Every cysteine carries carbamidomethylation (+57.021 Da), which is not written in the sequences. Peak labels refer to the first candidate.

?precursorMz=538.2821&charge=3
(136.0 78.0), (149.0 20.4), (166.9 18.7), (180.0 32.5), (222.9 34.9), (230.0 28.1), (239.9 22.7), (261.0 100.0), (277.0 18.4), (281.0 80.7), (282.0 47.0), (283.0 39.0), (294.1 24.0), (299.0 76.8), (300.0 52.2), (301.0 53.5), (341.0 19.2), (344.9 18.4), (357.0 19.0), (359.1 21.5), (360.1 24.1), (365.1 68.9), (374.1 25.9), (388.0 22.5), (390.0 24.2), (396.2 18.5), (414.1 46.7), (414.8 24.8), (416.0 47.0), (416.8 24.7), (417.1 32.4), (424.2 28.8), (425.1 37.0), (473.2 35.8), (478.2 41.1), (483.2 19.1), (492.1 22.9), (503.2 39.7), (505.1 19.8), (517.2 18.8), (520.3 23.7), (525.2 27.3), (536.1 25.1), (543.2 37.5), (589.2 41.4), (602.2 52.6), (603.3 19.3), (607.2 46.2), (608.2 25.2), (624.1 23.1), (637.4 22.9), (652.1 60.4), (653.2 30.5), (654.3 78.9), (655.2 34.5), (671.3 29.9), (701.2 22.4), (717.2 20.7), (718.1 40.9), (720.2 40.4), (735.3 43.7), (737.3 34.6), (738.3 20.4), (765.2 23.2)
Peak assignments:
294.1,y2+
365.1,y3+
478.2,y4+
607.2,y5+
735.3,y6+
425.1,y7++
261.0,b2+
374.1,b3+
473.2,b4+
602.2,b5+
765.2,b6+
277.0,y2-NH3+
136.0,Imm-Y
603.3,b5+ iso1
First choice: LM[+15.9949]IVEYLQELAM[+15.9949]K
Confidence in the match: 99%
Modifications: oxidation on M2 and oxidation on M12 | Calculated monoisotopic mass: 1611.8252 Da | Error: -0.5 ppm | Share of listed intensity explained: 27% | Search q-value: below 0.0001 | Source protein: Beta-ketoacyl synthase (Tery_3822, Q10Y08) | Organism: Trichodesmium erythraeum

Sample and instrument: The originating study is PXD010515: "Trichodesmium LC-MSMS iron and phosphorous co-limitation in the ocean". The sample under study is from Trichodesmium erythraeum IMS101. Recorded for this sample: strain: IMS101. Protease for the digest: trypsin. Analysis was carried out on Orbitrap Fusion. Fragments were measured at unit resolution, so match them within 0.5 m/z.